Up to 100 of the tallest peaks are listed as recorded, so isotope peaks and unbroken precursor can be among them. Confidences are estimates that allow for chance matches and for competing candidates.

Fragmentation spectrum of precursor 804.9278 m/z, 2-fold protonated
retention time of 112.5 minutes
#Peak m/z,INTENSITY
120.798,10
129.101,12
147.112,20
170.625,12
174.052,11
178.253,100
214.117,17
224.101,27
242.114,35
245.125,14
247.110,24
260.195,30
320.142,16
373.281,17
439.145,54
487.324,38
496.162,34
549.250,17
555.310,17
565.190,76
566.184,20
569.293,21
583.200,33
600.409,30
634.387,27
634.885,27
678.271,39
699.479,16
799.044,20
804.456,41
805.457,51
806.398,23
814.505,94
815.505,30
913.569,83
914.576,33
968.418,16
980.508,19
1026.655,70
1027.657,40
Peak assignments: y(1) = 147.11 | y(2) = 260.20 | y(3) = 373.28 | y(4) = 487.32 | y(5) = 600.41 | y(6) = 699.48 | y(7) = 814.51 | y(8) = 913.57 | y(9) = 1026.66 | y(12)^2+ = 634.39 | b(4) = 439.15 | b(5) = 496.16 | b(6) = 583.20 | y(1)-H2O = 129.10 | b(6)-H2O = 565.19 | b(6)-NH3 = 566.18 | b(7)-H2O = 678.27 | internal PGS-H2O = 224.10 | internal PGS = 242.11 | internal PGSLVD = 569.29 | y(12)^2+ iso1 = 634.89 | y(7) iso1 = 815.51 | y(8) iso1 = 914.58 | y(9) iso1 = 1027.66
Sequence: (pyro)-QDDPGSLVDVLNILK
Estimated confidence: 0.99
Alternative assignments: none found
Modifications: cyclisation to pyroglutamate on the N-terminus | Precursor error: +0.2 ppm | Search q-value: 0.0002 | Neutral mass: 1607.841 Da

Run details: The sample was digested using trypsin. The experiment used HCD for fragmentation.